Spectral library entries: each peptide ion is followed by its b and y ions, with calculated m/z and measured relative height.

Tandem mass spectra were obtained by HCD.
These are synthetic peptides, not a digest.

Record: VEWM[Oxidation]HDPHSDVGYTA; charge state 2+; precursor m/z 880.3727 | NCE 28
1. [703.793, 999] [b12 2+]
2. [814.319, 828] [b6]
3. [625.748, 657] [b10 2+]
4. [785.325, 581] [b13 2+]
5. [946.427, 501] [y9]
6. [675.283, 433] [b11 2+]
7. [835.849, 327] [b14 2+]
8. [766.317, 241] [y13 2+]
9. [191.103, 219] [y2]
10. [1198.512, 127] [y11]
11. [1048.431, 122] [b8]
12. [415.198, 114] [b3]
13. [229.118, 93] [b2]
14. [1250.490, 89] [b10]
15. [562.233, 83] [b4]
16. [524.719, 77] [b8 2+]
17. [1349.558, 74] [b11]
18. [699.292, 74] [b5]
19. [849.374, 74] [y8]
20. [1061.453, 61] [y10]
21. [830.838, 55] [y14 2+]
22. [1406.579, 54] [b12]
23. [510.256, 50] [y5]
24. [712.315, 50] [y7]
25. [1135.463, 48] [b9]
26. [354.166, 47] [y3]
27. [568.235, 47] [b9 2+]
28. [1345.548, 34] [y12]
29. [673.278, 31] [y12 2+]
30. [1531.627, 30] [y13]
31. [625.283, 23] [y6]
32. [599.760, 17] [y11 2+]
33. [411.187, 15] [y4]

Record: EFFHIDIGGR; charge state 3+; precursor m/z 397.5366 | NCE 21
1. [289.162, 999] [y3]
2. [457.746, 459] [y8 2+]
3. [384.212, 295] [y7 2+]
4. [402.246, 249] [y4]
5. [517.273, 126] [y5]
6. [630.357, 123] [y6]
7. [232.140, 97] [y2]
8. [201.627, 58] [y4 2+]
9. [531.280, 48] [y9 2+]
10. [145.085, 44] [y3 2+]
11. [175.119, 35] [y1]
12. [315.682, 12] [y6 2+]
13. [789.357, 10] [b6]
14. [277.118, 8] [b2]
15. [561.246, 6] [b4]
16. [767.416, 4] [y7]
17. [116.574, 2] [y2 2+]

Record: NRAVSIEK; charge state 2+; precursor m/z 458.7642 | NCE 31
1. [770.416, 999] [b7]
2. [641.373, 839] [b6]
3. [147.113, 762] [y1]
4. [528.289, 539] [b5]
5. [276.155, 213] [y2]
6. [441.257, 81] [b4]

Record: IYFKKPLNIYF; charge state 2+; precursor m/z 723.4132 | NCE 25
1. [1004.593, 999] [b8]
2. [277.155, 971] [b2]
3. [329.150, 742] [y2]
4. [640.874, 644] [b10 2+]
5. [1169.672, 525] [y9]
6. [1117.677, 488] [b9]
7. [585.340, 449] [y9 2+]
8. [666.871, 362] [y10 2+]
9. [559.342, 360] [b9 2+]
10. [1022.603, 247] [y8]
11. [894.508, 223] [y7]
12. [766.413, 222] [y6]
13. [502.800, 209] [b8 2+]
14. [424.223, 189] [b3]
15. [680.413, 188] [b5]
16. [166.086, 148] [y1]
17. [890.550, 95] [b7]
18. [552.318, 45] [b4]
19. [1280.740, 44] [b10]
20. [1332.735, 43] [y10]
21. [442.234, 29] [y3]
22. [511.805, 21] [y8 2+]

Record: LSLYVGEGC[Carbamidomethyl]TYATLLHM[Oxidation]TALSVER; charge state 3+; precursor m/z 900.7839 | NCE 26
1. [1063.006, 999] [y19 2+]
2. [1112.541, 550] [y20 2+]
3. [969.974, 301] [y17 2+]
4. [1194.072, 137] [y21 2+]
5. [1034.495, 127] [y18 2+]
6. [861.448, 113] [y15 2+]
7. [941.464, 109] [y16 2+]
8. [175.119, 60] [y1]
9. [477.271, 56] [b4]
10. [1250.614, 56] [y22 2+]
11. [1059.525, 55] [y9]
12. [314.207, 44] [b3]
13. [490.262, 42] [y4]
14. [201.123, 39] [b2]

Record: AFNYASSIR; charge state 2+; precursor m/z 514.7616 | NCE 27
1. [810.410, 999] [y7]
2. [533.304, 759] [y5]
3. [696.367, 526] [y6]
4. [462.267, 410] [y4]
5. [219.113, 306] [b2]
6. [333.156, 235] [b3]
7. [375.235, 68] [y3]
8. [175.119, 49] [y1]
9. [496.219, 48] [b4]
10. [405.709, 37] [y7 2+]
11. [957.479, 19] [y8]
12. [288.203, 17] [y2]
13. [348.687, 13] [y6 2+]
14. [567.256, 12] [b5]

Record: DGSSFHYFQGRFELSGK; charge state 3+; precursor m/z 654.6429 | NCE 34
1. [734.870, 999] [y12 2+]
2. [666.341, 985] [y11 2+]
3. [147.113, 459] [y1]
4. [204.134, 454] [y2]
5. [584.809, 434] [y10 2+]
6. [779.839, 434] [b13 2+]
7. [1168.611, 375] [y10]
8. [291.166, 373] [y3]
9. [173.056, 319] [b2]
10. [808.404, 306] [y13 2+]
11. [1331.674, 282] [y11]
12. [851.920, 262] [y14 2+]
13. [631.247, 217] [b6]
14. [260.088, 198] [b3]
15. [893.484, 191] [y8]
16. [404.250, 175] [y4]
17. [1021.543, 172] [y9]
18. [836.381, 159] [b14 2+]
19. [895.436, 156] [y15 2+]
20. [908.408, 142] [b16 2+]
21. [794.310, 140] [b7]
22. [879.897, 120] [b15 2+]
23. [511.275, 101] [y9 2+]
24. [923.947, 74] [y16 2+]
25. [641.784, 71] [b11 2+]
26. [680.361, 61] [y6]
27. [447.246, 55] [y8 2+]
28. [347.120, 53] [b4]
29. [535.222, 51] [b9 2+]
30. [1069.437, 49] [b9]
31. [941.379, 43] [b8]
32. [715.318, 41] [b12 2+]
33. [316.127, 14] [b6 2+]

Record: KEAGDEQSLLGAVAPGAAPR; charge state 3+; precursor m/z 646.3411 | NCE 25
1. [568.320, 999] [y6]
2. [284.664, 498] [y6 2+]
3. [639.357, 447] [y7]
4. [866.484, 250] [y10]
5. [600.299, 178] [b12 2+]
6. [738.426, 164] [y8]
7. [320.182, 107] [y7 2+]
8. [649.833, 106] [b13 2+]
9. [471.267, 82] [y5]
10. [1199.590, 80] [b12]
11. [564.780, 75] [b11 2+]
12. [958.448, 73] [b9]
13. [536.269, 63] [b10 2+]
14. [685.352, 57] [b14 2+]
15. [979.568, 48] [y11]
16. [1369.696, 42] [b14]
17. [1071.532, 36] [b10]
18. [809.463, 35] [y9]
19. [845.364, 31] [b8]
20. [414.246, 30] [y4]
21. [343.209, 26] [y3]
22. [272.172, 25] [y2]
23. [733.878, 25] [b15 2+]
24. [479.727, 23] [b9 2+]
25. [175.119, 22] [y1]
26. [1298.659, 22] [b13]
27. [804.921, 19] [y17 2+]
28. [1128.553, 19] [b11]
29. [258.145, 19] [b2]
30. [329.182, 19] [b3]
31. [386.203, 11] [b4]
32. [490.288, 11] [y11 2+]

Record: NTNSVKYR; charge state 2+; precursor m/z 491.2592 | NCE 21
1. [766.421, 999] [y6]
2. [434.238, 659] [y7 2+]
3. [216.098, 593] [b2]
4. [383.714, 522] [y6 2+]
5. [652.378, 305] [y5]
6. [338.182, 266] [y2]
7. [565.346, 89] [y4]
8. [175.119, 74] [y1]